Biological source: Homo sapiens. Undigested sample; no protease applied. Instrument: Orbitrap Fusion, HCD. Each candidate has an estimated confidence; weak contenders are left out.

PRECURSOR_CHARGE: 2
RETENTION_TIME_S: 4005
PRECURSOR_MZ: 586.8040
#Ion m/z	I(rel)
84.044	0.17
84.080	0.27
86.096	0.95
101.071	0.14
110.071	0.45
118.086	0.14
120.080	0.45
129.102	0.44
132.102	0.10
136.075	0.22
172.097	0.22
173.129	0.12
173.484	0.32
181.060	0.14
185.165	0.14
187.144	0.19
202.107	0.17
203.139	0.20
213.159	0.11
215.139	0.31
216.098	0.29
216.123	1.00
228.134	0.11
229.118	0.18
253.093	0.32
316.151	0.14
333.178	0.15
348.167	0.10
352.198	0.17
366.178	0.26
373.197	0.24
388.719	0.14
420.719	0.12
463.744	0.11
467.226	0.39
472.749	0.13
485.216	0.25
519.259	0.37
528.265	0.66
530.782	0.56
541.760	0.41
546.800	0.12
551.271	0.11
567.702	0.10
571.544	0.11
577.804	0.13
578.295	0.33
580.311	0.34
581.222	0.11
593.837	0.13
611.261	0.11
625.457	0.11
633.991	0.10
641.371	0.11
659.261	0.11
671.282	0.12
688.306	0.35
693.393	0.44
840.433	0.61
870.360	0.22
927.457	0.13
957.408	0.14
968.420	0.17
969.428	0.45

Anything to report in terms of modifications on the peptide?
Yes, the peptide carries oxidation on M7.

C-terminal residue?
Residue: valine (V).

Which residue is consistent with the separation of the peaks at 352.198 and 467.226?
The gap comes to 115.028. The residue that fits is aspartate (D), residue mass 115.027.

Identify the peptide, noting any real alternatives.
TLHDLLM(+15.99)SQV
Estimated probability: 0.99
Competing matches: none close

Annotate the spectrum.
immonium Q-NH3 at 84.044; immonium L/I at 86.096; immonium Q at 101.071; immonium H at 110.071; y1 at 118.086; a2 at 187.144; b2 at 215.139; y2-H2O at 228.134; y2-NH3 at 229.118; y3-NH3 at 316.151; y3 at 333.178; b3 at 352.198; internal LHD at 366.178; b7 2+ at 420.719; b4 at 467.226; b9-H2O 2+ at 519.259; b9 2+ at 528.265; precursor-H2O 2+ at 577.804; precursor-NH3 2+ at 578.295; b5 at 580.311; b6 at 693.393; b7 at 840.433; b8 at 927.457

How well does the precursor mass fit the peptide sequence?
The deviation from the calculated m/z of 586.8026 is +2.3 ppm.